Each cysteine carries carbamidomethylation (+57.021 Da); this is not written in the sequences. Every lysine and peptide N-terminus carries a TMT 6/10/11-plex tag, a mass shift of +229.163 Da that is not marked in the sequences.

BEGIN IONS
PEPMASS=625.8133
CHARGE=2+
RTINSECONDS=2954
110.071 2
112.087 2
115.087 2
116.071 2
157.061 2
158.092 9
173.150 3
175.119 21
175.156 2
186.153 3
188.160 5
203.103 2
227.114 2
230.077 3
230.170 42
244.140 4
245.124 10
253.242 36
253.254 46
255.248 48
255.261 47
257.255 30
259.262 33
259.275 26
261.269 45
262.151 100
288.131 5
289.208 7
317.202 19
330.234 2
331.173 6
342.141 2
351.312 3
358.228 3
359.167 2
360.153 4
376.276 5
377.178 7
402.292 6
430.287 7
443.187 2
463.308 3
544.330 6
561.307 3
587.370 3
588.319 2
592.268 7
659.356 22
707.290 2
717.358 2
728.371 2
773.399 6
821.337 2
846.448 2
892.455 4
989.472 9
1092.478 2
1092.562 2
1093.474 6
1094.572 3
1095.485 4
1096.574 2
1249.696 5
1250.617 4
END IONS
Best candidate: SINDNTN(deam)SR, 0.99
Modified residues: deamidation on N7
Molecular formula: C46[13C]4H84N15[15N]O21
Calculated mass: 1249.6101 Da
Precursor error: +1.5 ppm
Share of listed intensity explained: 42%
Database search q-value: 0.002
Species: Mytilus galloprovincialis
Observed mass: 1249.612 Da
Matched peaks:
- 175.119: y1
- 262.151: y2
- 377.178: y3
- 592.268: y5
- 707.290: y6
- 821.337: y7
- 317.202: b1
- 430.287: b2
- 544.330: b3
- 659.356: b4
- 773.399: b5
- 989.472: b7
- 158.092: y1-NH3
- 244.140: y2-H2O
- 245.124: y2-NH3
- 359.167: y3-H2O
- 360.153: y3-NH3
- 289.208: a1
- 402.292: a2
- 1250.617: precursor
- 112.087: immonium R-NH3
- 230.170: tag ion

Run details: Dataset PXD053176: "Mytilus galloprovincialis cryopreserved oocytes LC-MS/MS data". Sample species: Mytilus galloprovincialis. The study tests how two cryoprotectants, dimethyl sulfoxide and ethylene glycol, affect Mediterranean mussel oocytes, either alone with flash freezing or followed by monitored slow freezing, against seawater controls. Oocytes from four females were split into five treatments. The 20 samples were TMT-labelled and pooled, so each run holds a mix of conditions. Sample details: material: oocytes; multiplexed conditions: seawater control, DMSO 1.5 M, ethylene glycol 1.5 M, each cryoprotectant with flash freezing or monitored slow freezing; fraction: 1. The peptides result from digestion with trypsin. Which instrument? LTQ Orbitrap Elite.